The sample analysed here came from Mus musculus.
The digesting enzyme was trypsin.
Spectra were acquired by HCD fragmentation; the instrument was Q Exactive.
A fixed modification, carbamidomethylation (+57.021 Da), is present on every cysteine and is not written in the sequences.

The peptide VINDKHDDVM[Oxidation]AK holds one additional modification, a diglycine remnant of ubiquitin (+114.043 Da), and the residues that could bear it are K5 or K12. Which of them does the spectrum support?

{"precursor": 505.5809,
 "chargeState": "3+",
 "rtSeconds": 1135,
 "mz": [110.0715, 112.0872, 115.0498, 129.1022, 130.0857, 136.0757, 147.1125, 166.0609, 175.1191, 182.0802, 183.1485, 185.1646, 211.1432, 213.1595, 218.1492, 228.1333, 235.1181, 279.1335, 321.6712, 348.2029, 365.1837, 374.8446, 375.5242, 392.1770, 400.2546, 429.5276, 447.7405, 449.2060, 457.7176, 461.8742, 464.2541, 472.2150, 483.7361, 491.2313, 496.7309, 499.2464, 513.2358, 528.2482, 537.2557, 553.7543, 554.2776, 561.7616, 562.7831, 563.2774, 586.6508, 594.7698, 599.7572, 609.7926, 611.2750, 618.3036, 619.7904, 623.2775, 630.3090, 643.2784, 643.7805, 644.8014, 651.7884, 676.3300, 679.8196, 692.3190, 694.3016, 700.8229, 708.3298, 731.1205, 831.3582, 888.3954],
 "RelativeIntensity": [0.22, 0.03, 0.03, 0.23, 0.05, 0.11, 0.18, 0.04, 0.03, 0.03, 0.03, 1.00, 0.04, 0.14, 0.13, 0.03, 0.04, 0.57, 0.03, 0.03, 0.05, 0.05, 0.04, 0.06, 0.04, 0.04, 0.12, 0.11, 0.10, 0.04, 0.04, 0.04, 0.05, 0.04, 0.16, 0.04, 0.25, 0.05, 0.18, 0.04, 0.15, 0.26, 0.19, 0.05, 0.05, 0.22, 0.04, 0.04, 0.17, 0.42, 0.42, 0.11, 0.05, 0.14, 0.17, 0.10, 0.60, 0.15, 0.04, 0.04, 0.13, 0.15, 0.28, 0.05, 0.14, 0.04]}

Result: site K5, VINDK[GG]HDDVM[Oxidation]AK. When tested against y1 at 147.1125, y2 at 218.1492 and y7 at 831.3582, the placement at K5 holds and the placement at K12 does not.

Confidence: 0.99
Peaks accounted for: 110.0715 imm H; 129.1022 y1-H2O; 130.0857 y1-NH3; 147.1125 y1; 185.1646 a2; 213.1595 b2; 218.1492 y2; 228.1333 int IN; 365.1837 y3; 400.2546 y4-CH4SO; 464.2541 y4; 472.2150 int NDK[GG]; 528.2482 y8-H2O²⁺; 537.2557 y8²⁺; 594.7698 y9²⁺; 619.7904 y10-CH4SO²⁺; 630.3090 y6-CH4SO; 643.2784 y10-NH3²⁺; 643.7805 y10-NH3²⁺+i; 651.7884 y10²⁺; 676.3300 y11-CH4SO²⁺; 694.3016 y6; 708.3298 y11²⁺; 831.3582 y7